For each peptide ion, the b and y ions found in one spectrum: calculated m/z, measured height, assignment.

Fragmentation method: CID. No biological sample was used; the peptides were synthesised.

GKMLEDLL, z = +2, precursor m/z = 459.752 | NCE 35
132.1019:5 y1,
186.1237:11 b2,
245.1860:7 y2,
280.1490:1 b5++,
317.1642:2 b3,
337.6625:1 b6++,
360.2129:22 y3,
394.2046:21 b7++,
430.2483:43 b4,
431.2411:17 y7++,
489.2555:32 y4,
559.2908:46 b5,
602.3396:9 y5,
674.3178:14 b6,
733.3801:14 y6,
787.4019:100 b7,
861.4750:1 y7

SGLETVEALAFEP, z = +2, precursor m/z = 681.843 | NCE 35
245.1132:10 y2,
387.1874:5 b4,
392.1816:10 y3,
463.2187:56 y4,
488.2351:12 b5,
576.3028:54 y5,
587.3035:44 b6,
647.3399:36 y6,
716.3461:17 b7,
776.3825:40 y7,
787.3832:22 b8,
875.4509:3 y8,
900.4673:100 b9,
971.5044:32 b10,
976.4986:2 y9,
1105.5411:4 y10,
1118.5729:54 b11,
1218.6252:2 y11,
1247.6154:81 b12

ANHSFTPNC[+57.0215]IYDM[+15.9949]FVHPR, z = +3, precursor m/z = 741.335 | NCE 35
272.1717:45 y2,
279.1270:4 b5++,
323.1462:11 b3,
328.1874:3 y5++,
329.6508:2 b6++,
401.7051:16 y6++,
409.2306:51 y3,
410.1783:34 b4,
435.1987:9 b8++,
459.2185:8 y7++,
508.2990:17 y4,
515.2140:17 b9++,
540.7502:12 y8++,
557.2466:12 b5,
571.7560:8 b10++,
597.2922:10 y9++,
653.2877:5 b11++,
655.3674:21 y5,
658.2944:24 b6,
677.3076:30 y10++,
710.8011:18 b12++,
734.3290:6 y11++,
755.3471:4 b7,
782.8554:50 y12++,
802.4028:14 y6,
833.3793:37 y13++,
857.8531:14 b14++,
869.3900:11 b8,
907.3873:66 b15++,
917.4298:26 y7,
950.4294:100 y15++,
975.9167:40 b16++,
1018.9589:26 y16++,
1024.4431:4 b17++,
1029.4207:5 b9,
1075.9803:4 y17++,
1080.4932:31 y8,
1142.5048:5 b10,
1193.5771:7 y9,
1305.5681:2 b11,
1353.6078:3 y10,
1420.5950:1 b12,
1813.7672:1 b15

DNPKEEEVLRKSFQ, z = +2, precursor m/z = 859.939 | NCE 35
294.1448:2 y2,
327.1299:1 b3,
381.1768:1 y3,
421.6800:1 b7++,
439.2664:1 y7++,
455.2249:1 b4,
471.2142:1 b8++,
509.2718:10 y4,
568.3090:1 y9++,
584.2675:7 b5,
605.8068:3 b10++,
632.8303:3 y10++,
665.3729:16 y5,
669.8542:15 b11++,
696.8777:13 y11++,
713.3101:26 b6,
713.3702:26 b12++,
745.4041:87 y12++,
778.4570:21 y6,
786.9045:39 b13++,
802.4255:100 y13++,
842.3527:27 b7,
877.5254:15 y7,
941.4211:2 b8,
1006.5680:13 y8,
1054.5051:3 b9,
1135.6106:23 y9,
1210.6062:14 b10,
1264.6532:23 y10,
1338.7012:5 b11,
1392.7482:3 y11,
1425.7333:1 b12,
1489.8009:1 y12,
1572.8016:1 b13

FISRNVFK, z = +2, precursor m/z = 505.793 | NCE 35
147.1128:4 y1,
261.1598:7 b2,
294.1812:23 y2,
332.2005:1 y5++,
348.1918:1 b3,
359.2057:3 b6++,
375.7165:13 y6++,
393.2496:2 y3,
432.2585:10 y7++,
432.7400:10 b7++,
618.3358:6 b5,
663.3937:3 y5,
717.4042:61 b6,
750.4257:64 y6,
863.5098:4 y7,
864.4727:100 b7

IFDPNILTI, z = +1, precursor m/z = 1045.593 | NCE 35
376.1867:2 b3,
459.3177:2 y4,
473.2395:1 b4,
587.2824:10 b5,
670.4134:35 y6,
700.3665:71 b6,
785.4404:14 y7,
813.4505:100 b7,
914.4982:71 b8,
932.5088:4 y8

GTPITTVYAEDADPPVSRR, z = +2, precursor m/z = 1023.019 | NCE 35
331.2201:1 y2,
369.2133:1 b4,
418.2521:1 y3,
470.2609:1 b5,
517.3205:1 y4,
571.2834:1 y10++,
571.3086:1 b6,
606.8020:1 y11++,
614.3733:1 y5,
670.3770:3 b7,
688.3337:1 y12++,
711.4260:100 y6,
788.3917:1 y14++,
826.4530:1 y7,
833.4404:3 b8,
895.4576:1 y16++,
897.4901:6 y8,
904.4775:3 b9,
943.9839:1 y17++,
994.5078:2 y18++,
1012.5170:1 y9,
1033.5200:2 b10,
1141.5596:1 y10,
1148.5470:5 b11,
1212.5967:1 y11,
1219.5841:3 b12,
1334.6111:40 b13,
1474.7285:1 y13,
1528.7166:1 b15,
1575.7761:1 y14,
1870.9181:1 b18

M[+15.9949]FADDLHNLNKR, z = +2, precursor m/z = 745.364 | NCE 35
295.1111:28 b2,
303.2139:21 y2,
366.1482:31 b3,
391.2250:15 y6++,
417.2568:46 y3,
423.6762:3 b7++,
447.7670:9 y7++,
481.1751:40 b4,
505.2805:65 y8++,
530.3409:37 y4,
537.2397:4 b9++,
562.7940:14 y9++,
594.2611:2 b10++,
596.2021:54 b5,
598.3126:95 y10++,
644.3839:100 y5,
658.3086:4 b11++,
709.2861:15 b6,
781.4427:98 y6,
846.3451:28 b7,
894.5268:95 y7,
960.3880:12 b8,
1009.5538:62 y8,
1073.4720:11 b9,
1124.5807:31 y9,
1187.5150:8 b10,
1195.6178:16 y10,
1315.6100:4 b11,
1342.6863:3 y11